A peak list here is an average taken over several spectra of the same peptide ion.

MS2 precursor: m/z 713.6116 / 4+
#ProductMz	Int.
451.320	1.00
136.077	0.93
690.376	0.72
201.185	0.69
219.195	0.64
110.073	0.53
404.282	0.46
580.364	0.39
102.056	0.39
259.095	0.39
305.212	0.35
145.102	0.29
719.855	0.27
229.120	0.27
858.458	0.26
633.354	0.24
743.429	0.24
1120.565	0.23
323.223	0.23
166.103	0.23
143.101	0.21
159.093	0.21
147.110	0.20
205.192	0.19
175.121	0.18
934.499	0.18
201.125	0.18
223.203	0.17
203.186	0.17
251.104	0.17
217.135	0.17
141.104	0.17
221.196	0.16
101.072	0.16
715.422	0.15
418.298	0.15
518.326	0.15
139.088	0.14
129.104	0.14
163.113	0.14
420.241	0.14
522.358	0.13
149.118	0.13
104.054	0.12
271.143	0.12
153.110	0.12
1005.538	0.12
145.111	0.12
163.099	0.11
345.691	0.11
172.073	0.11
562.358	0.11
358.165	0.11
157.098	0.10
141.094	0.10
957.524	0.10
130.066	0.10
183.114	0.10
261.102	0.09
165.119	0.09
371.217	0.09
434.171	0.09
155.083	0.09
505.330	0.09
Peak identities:
imm. E: 102.056
imm. Y: 136.077
NGV internal: 271.143
tag ion: 305.212
VEE internal: 358.165
b1+: 404.282
DFNG internal: 434.171
y1+: 451.320
b2+: 518.326
y2-H2O+: 562.358
y2+: 580.364
b3+: 633.354
b4+: 690.376
y3+: 743.429
y4+: 858.458
b6+: 934.499
y5+: 957.524
b7+: 1005.538
b8+: 1120.565
First choice: (+304.21)-VNDGPFADFNGVVEEVDYEK(+304.21) - 99%
Modified residues: an iTRAQ 8-plex tag on the N-terminus and an iTRAQ 8-plex tag on K20 | Chemical formula: C114[13C]14H191N29[15N]2O42 | Theoretical neutral mass: 2850.4173 Da | Matched intensity: 42% | Cleavages seen: 12 of 19 | Protein match: Transcription termination/antitermination protein NusG (nusG, P0AFG0) | Location: 136-155 | Species: Escherichia coli

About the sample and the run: Sample organism: Escherichia coli. MS/MS fragmentation: HCD.